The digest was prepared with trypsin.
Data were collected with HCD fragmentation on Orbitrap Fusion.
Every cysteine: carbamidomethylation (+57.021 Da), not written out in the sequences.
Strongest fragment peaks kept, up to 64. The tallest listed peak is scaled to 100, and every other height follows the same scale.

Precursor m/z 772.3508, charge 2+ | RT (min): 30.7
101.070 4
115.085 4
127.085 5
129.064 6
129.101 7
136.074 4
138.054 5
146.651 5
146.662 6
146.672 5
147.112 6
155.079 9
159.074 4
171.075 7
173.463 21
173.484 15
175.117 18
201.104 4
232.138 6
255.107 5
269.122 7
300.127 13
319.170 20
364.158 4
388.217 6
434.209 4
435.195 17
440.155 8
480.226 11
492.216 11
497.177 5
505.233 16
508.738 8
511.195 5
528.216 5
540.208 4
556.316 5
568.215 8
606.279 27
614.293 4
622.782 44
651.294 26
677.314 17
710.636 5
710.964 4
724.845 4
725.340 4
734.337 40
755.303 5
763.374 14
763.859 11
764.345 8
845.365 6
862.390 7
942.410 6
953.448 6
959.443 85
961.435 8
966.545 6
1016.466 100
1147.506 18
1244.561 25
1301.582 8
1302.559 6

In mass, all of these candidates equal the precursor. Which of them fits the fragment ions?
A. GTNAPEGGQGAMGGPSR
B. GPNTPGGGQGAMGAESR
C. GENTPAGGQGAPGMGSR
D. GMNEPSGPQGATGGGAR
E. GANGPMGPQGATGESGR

GANGPMGPQGATGESGR, option E.

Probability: 0.99
Fragment matches:
- 175.117: y1
- 232.138: y2
- 319.170: y3
- 505.233: y5
- 606.279: y6
- 677.314: y7
- 734.337: y8
- 862.390: y9
- 959.443: y10
- 480.226: y10²⁺
- 1016.466: y11
- 508.738: y11²⁺
- 1147.506: y12
- 1244.561: y13
- 622.782: y13²⁺
- 1301.582: y14
- 651.294: y14²⁺
- 129.064: b2
- 300.127: b4
- 528.216: b6
- 845.365: y9-NH3
- 942.410: y10-NH3
- 511.195: b6-NH3
- 568.215: b7-NH3
- 101.070: a2
- 127.085: GP-CO internal
- 155.079: GP internal
- 159.074: TG internal
- 269.122: NGP internal